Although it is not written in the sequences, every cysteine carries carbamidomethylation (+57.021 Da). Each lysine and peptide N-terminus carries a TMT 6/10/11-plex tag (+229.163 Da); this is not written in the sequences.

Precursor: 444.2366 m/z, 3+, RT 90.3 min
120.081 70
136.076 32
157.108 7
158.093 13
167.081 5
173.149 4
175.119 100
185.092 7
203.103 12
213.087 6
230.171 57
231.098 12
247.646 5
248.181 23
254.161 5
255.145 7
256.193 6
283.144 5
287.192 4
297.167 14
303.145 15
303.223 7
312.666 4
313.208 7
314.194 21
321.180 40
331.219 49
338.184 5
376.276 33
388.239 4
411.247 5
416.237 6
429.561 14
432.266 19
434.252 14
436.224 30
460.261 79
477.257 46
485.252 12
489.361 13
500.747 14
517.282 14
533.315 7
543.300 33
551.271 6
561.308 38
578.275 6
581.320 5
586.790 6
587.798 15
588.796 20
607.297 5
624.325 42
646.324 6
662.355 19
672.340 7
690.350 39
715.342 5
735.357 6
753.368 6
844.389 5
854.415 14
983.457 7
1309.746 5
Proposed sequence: TETEFYRR - 99%
Mods: only the fixed ones
Elemental formula: C56[13C]4H92N15[15N]O18
Mass error: -0.0 ppm
Bond coverage: 6 of 7
Protein: Beta-mannosidase (MANBA, O00462)
Protein positions: 632-639
Protein's organism: Homo sapiens
Neutral mass: 1329.688 Da
Stretches of unproven order: Y6-R7
Fragment assignments: 175.119 y1, 460.261 b2, 120.081 immonium F, 230.171 cleaved tag, 331.219 b1, 477.257 y3-NH3, 624.325 y4-NH3, 321.180 y4++, 690.350 b4, 561.308 b3, 543.300 b3-H2O, 136.076 immonium Y, 436.224 y6++, 314.194 y2-NH3, 432.266 a2, 662.355 a4, 854.415 y6-NH3, 500.747 y7++, 158.093 y1-NH3, 231.098 ET internal, 203.103 ET-CO internal, 983.457 y7-NH3, 157.108 y1-H2O, 313.208 y2-H2O, 533.315 a3, 672.340 b4-H2O, 303.223 a1, 213.087 ET-H2O internal, 753.368 y5-NH3, 247.646 y3++, 312.666 y4-NH3++

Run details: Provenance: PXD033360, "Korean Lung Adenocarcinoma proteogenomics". organism=Homo sapiens. Digestion enzyme: trypsin. Instrument: Q Exactive (fragmentation by HCD).